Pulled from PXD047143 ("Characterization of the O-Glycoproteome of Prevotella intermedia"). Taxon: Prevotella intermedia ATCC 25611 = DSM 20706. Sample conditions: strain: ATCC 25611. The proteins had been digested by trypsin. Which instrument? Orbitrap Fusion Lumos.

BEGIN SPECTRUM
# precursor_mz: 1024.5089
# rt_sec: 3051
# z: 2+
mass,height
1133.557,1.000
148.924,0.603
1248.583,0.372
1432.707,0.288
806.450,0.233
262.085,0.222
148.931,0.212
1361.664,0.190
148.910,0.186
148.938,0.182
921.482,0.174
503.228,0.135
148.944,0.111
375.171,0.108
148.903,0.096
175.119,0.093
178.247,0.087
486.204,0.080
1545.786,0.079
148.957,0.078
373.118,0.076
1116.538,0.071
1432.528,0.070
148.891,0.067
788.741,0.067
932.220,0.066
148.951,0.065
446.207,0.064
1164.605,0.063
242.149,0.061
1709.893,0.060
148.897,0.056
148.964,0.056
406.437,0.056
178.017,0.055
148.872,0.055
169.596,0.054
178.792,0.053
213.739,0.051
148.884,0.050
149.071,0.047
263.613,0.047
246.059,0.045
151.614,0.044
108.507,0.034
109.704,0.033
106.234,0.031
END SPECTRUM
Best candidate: IQNM[Oxidation]LALDPDDSVNAFLR
Chance of being right: 99%
Modified residues: oxidation on M4
Monoisotopic mass: 2047.0044 Da
Precursor error: -0.6 ppm
Matched intensity: 53%
Bonds covered: 9 of 17
Neutral mass: 2047.003 Da
Residues whose order the peaks leave open: I1-Q2, N3-M4, P9-D10, S12-L17
Ion assignments: y1 175.119; b2 242.149; int NM[Oxidation] 262.085; int NM[Oxidation]L 375.171; int NM[Oxidation]LA 446.207; b4-NH3 486.204; b4 503.228; y7 806.450; y8 921.482; y10-NH3 1116.538; y10 1133.557; y11 1248.583; y12 1361.664; y13 1432.707; y14 1545.786